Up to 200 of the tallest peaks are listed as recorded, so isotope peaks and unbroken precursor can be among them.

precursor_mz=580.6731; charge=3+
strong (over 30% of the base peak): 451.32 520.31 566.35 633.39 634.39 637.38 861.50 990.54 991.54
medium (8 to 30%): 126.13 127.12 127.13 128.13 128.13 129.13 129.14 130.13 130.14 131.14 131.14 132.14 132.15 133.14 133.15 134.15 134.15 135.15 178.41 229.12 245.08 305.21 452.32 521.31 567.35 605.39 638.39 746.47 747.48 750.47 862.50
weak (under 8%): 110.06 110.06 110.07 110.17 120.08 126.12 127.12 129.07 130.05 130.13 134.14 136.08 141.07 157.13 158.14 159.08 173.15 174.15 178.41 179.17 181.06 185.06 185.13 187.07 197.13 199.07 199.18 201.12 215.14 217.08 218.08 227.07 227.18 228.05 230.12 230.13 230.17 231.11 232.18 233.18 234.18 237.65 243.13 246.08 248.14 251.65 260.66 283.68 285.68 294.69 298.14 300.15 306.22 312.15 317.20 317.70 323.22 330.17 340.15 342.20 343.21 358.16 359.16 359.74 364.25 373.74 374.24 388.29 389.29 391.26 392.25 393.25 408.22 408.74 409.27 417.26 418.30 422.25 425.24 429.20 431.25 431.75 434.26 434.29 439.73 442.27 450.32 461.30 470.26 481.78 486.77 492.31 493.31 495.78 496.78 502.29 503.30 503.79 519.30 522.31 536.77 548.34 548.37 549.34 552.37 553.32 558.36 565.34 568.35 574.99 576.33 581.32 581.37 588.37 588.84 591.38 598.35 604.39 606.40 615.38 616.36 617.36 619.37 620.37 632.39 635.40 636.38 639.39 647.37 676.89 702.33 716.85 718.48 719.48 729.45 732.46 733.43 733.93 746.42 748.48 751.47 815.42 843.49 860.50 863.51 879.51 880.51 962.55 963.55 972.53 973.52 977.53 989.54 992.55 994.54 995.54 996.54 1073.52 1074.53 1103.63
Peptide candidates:
* (+304.21)-SQLIDELADK(+304.21) 99%
Mass error: +0.7 ppm
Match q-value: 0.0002
Source protein: Cohesin subunit SA-2 (STAG2, Q8N3U4)
Residues: 655-664
Organism: Homo sapiens
Neutral mass: 1738.997 Da
Assignments: 633.39 (b3), 520.31 (b2), 566.35 (y2), 637.38 (y3), 451.32 (y1), 990.54 (b6), 634.39 (b3 isotope), 991.54 (b6 isotope), 861.50 (b5), 746.47 (b4), 245.08 (internal-DE), 638.39 (y3 isotope), 862.50 (b5 isotope), 567.35 (y2 isotope), 521.31 (b2 isotope), 747.48 (b4 isotope), 127.13 (reporter), 132.15 (reporter), 128.13 (reporter), 129.14 (reporter), 134.15 (reporter), 130.14 (reporter), 126.13 (reporter), 129.13 (reporter), 133.15 (reporter), 128.13 (reporter), 135.15 (reporter), 132.14 (reporter), 131.14 (reporter), 605.39 (a3), 130.13 (reporter), 134.15 (reporter), 127.12 (reporter), 229.12 (internal-ID), 750.47 (y4), 133.14 (reporter), 131.14 (reporter), 305.21 (tag ion), 452.32 (y1 isotope), 358.16 (internal-IDE), 392.25 (b1), 217.08 (internal-DE-CO), 962.55 (a6), 992.55 (b6 2nd isotope), 502.29 (b2-H2O), 994.54 (y6), 616.36 (b3-NH3), 995.54 (y6 isotope), 342.20 (internal-LID), 751.47 (y4 isotope), 963.55 (a6 isotope), 606.40 (a3 isotope), 492.31 (a2), 215.14 (internal-EL-CO), 619.37 (y3-H2O), 246.08 (internal-DE isotope), 635.40 (b3 2nd isotope), 639.39 (y3 2nd isotope), 157.13 (internal-LA-CO), 863.51 (b5 2nd isotope), 879.51 (y5), 431.25 (y5-H2O++), 718.48 (a4), 199.18 (internal-LI-CO), 748.48 (b4 2nd isotope), 340.15 (internal-IDE-H2O), 548.34 (y2-H2O), 201.12 (internal-ID-CO), 568.35 (y2 2nd isotope), 719.48 (a4 isotope), 227.07 (internal-DE-H2O), 300.15 (internal-LAD), 880.51 (y5 isotope), 431.75 (y5-H2O++ isotope), 343.21 (internal-LID isotope), 359.16 (internal-IDE isotope), 185.13 (internal-LA), 729.45 (b4-NH3), 620.37 (y3-H2O isotope), 574.99 (precursor-NH3+++), 218.08 (internal-DE-CO isotope), 503.30 (b2-H2O isotope), 1103.63 (b7), 230.12 (internal-ID isotope), 549.34 (y2-H2O isotope), 393.25 (b1 isotope), 159.08 (internal-AD-CO), 973.52 (b6-NH3), 364.25 (a1), 617.36 (b3-NH3 isotope), 615.38 (b3-H2O), 243.13 (internal-EL), 227.18 (internal-LI), 283.68 (y2++), 522.31 (b2 2nd isotope), 306.22 (tag ion isotope), 434.29 (y1-NH3), 996.54 (y6 2nd isotope), 732.46 (y4-H2O), 130.13 (reporter), 972.53 (b6-H2O), 187.07 (internal-AD), 126.12 (reporter), 127.12 (reporter), 470.26 (internal-QLID), 843.49 (b5-H2O), 493.31 (a2 isotope), 134.14 (reporter), 429.20 (internal-DELA), 158.14 (internal-LA-CO isotope)

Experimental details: Species of origin: Homo sapiens. The proteins had been digested by trypsin. The spectra come from Orbitrap Fusion Lumos, and fragmentation was by HCD.